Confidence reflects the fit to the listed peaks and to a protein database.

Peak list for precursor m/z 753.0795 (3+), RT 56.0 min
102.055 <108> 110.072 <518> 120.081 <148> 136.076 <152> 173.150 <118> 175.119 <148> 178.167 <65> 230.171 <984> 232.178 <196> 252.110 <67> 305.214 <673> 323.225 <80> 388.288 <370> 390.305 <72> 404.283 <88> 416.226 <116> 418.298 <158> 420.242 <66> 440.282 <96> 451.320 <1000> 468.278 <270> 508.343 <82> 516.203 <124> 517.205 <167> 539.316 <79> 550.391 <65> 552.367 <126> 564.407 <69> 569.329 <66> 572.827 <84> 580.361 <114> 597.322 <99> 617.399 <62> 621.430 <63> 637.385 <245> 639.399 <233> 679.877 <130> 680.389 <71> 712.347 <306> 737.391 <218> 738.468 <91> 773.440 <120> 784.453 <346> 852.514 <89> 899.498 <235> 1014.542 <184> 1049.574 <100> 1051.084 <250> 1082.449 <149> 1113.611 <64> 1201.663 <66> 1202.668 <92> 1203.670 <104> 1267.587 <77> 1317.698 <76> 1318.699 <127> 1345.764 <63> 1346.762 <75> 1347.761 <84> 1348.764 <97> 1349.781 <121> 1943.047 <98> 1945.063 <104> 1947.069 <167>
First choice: (tmtpro)-YEDK(tmtpro)VDDFGEK(tmtpro) (confident)
Mods: a TMTpro tag on the N-terminus, a TMTpro tag on K4 and a TMTpro tag on K11
Chemical formula: C83[13C]21H160N16[15N]6O32
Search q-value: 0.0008
Precursor neutral mass: 2256.217 Da
Fragment ions:
102.055 <108>[immonium E] 110.072 <518>[n/a] 120.081 <148>[immonium F] 136.076 <152>[immonium Y] 173.150 <118>[n/a] 175.119 <148>[n/a] 178.167 <65>[n/a] 230.171 <984>[n/a] 232.178 <196>[n/a] 252.110 <67>[n/a] 305.214 <673>[cleaved tag] 323.225 <80>[n/a] 388.288 <370>[n/a] 390.305 <72>[n/a] 404.283 <88>[n/a] 416.226 <116>[n/a] 418.298 <158>[n/a] 420.242 <66>[n/a] 440.282 <96>[a1] 451.320 <1000>[y1] 468.278 <270>[b1] 508.343 <82>[n/a] 516.203 <124>[n/a] 517.205 <167>[n/a] 539.316 <79>[n/a] 550.391 <65>[n/a] 552.367 <126>[n/a] 564.407 <69>[n/a] 569.329 <66>[a2] 572.827 <84>[b4^2] 580.361 <114>[y2] 597.322 <99>[b2] 617.399 <62>[n/a] 621.430 <63>[n/a] 637.385 <245>[y3] 639.399 <233>[n/a] 679.877 <130>[b6^2] 680.389 <71>[n/a] 712.347 <306>[b3] 737.391 <218>[b7^2] 738.468 <91>[n/a] 773.440 <120>[y8^2] 784.453 <346>[y4] 852.514 <89>[n/a] 899.498 <235>[n/a] 1014.542 <184>[n/a] 1049.574 <100>[n/a] 1051.084 <250>[n/a] 1082.449 <149>[n/a] 1113.611 <64>[n/a] 1201.663 <66>[n/a] 1202.668 <92>[n/a] 1203.670 <104>[n/a] 1267.587 <77>[n/a] 1317.698 <76>[n/a] 1318.699 <127>[n/a] 1345.764 <63>[n/a] 1346.762 <75>[n/a] 1347.761 <84>[n/a] 1348.764 <97>[n/a] 1349.781 <121>[n/a] 1943.047 <98>[n/a] 1945.063 <104>[n/a] 1947.069 <167>[n/a]

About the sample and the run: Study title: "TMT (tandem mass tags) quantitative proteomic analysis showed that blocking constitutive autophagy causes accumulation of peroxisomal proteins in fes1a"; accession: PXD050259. Taxonomy: Arabidopsis thaliana. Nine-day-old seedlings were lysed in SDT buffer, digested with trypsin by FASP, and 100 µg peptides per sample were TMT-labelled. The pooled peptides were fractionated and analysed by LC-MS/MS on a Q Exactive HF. Sample conditions: material: seedlings; medium: MS solid medium. Proteolytic enzyme: trypsin. Instrument used: Q Exactive HF. Fragmentation used: HCD.